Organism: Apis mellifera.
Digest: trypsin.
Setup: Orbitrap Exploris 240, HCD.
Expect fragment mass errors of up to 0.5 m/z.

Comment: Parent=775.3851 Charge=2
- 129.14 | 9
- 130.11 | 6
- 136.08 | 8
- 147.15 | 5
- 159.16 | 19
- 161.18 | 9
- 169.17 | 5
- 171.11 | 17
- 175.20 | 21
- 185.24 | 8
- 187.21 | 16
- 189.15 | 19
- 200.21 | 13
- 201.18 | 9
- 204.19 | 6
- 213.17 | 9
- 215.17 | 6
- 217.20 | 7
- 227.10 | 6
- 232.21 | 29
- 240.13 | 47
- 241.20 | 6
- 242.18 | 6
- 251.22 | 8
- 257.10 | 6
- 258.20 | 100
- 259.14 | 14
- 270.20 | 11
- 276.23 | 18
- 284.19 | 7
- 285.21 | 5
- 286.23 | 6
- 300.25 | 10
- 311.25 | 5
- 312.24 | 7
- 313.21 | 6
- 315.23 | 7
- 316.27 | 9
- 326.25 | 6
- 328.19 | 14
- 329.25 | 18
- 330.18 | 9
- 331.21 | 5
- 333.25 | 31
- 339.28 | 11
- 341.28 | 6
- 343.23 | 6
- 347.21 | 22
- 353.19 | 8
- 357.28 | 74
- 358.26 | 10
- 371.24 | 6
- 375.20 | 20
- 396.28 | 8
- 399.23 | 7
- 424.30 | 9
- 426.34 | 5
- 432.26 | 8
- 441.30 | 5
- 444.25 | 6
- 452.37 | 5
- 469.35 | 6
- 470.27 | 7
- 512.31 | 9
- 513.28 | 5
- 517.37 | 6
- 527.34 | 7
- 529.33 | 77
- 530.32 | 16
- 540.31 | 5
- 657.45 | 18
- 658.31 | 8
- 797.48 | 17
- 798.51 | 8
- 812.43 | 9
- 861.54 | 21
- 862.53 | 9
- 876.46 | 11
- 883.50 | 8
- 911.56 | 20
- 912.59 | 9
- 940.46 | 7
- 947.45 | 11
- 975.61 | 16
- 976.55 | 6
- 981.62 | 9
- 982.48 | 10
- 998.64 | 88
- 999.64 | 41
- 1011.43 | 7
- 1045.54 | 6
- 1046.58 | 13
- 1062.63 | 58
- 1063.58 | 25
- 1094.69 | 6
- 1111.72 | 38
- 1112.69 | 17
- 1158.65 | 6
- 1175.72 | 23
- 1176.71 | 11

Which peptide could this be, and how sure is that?
STSVISNGM[Oxidation]QPVTGR
Match confidence: firm

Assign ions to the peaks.
175.20: y1+, 232.21: y2+, 333.25: y3+, 432.26: y4+, 529.33: y5+, 657.45: y6+, 861.54: y8+, 975.61: y9+, 1062.63: y10+, 1175.72: y11+, 189.15: b2+, 276.23: b3+, 375.20: b4+, 215.17: y2-NH3+, 315.23: y3-H2O+, 316.27: y3-NH3+, 512.31: y5-NH3+, 1045.54: y10-NH3+, 1158.65: y11-NH3+, 171.11: b2-H2O+, 258.20: b3-H2O+, 357.28: b4-H2O+, 470.27: b5-H2O+, 876.46: b9-NH3+, 161.18: a2+, 347.21: a4+, 358.26: b4-H2O+ M+1, 530.32: y5+ M+1, 658.31: y6+ M+1, 862.53: y8+ M+1, 976.55: y9+ M+1, 1063.58: y10+ M+1, 1176.71: y11+ M+1

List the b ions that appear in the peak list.
b2, b3 and b4.